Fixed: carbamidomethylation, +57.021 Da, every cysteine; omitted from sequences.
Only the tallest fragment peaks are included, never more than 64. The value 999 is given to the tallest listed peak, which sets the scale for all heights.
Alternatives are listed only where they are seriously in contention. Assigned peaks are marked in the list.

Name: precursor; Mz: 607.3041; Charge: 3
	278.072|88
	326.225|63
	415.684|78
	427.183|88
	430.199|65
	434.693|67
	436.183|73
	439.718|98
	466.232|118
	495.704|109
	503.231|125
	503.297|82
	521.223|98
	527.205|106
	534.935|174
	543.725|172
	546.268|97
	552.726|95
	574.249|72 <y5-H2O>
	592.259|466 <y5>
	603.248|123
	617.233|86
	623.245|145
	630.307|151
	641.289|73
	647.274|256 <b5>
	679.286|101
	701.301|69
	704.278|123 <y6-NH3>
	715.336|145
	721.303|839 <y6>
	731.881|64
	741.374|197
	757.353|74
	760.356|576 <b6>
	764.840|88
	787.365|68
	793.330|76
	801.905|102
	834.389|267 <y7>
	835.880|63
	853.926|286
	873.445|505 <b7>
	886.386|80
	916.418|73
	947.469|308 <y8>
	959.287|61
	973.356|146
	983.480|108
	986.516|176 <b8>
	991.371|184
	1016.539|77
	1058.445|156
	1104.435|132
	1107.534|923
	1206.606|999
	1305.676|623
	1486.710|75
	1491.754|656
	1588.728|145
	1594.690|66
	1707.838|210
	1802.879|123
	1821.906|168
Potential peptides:
  KMEEEILLLEDQN(+0.98)SK, 50%
  KMEEEILLLEDQ(+0.98)NSK, 35%
Too few site-determining ions to place the modification firmly.
Protein: Myosin-10 (MYH10, P35580)
Protein positions: 982-996

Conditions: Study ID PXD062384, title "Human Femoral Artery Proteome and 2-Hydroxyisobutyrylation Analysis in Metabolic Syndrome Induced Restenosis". Sample from Homo sapiens. The peptides result from digestion with trypsin. Tandem mass spectra were obtained on timsTOF Pro. Peaks come from MaxQuant's processed lists, in which most multiply charged fragments are given as 1+.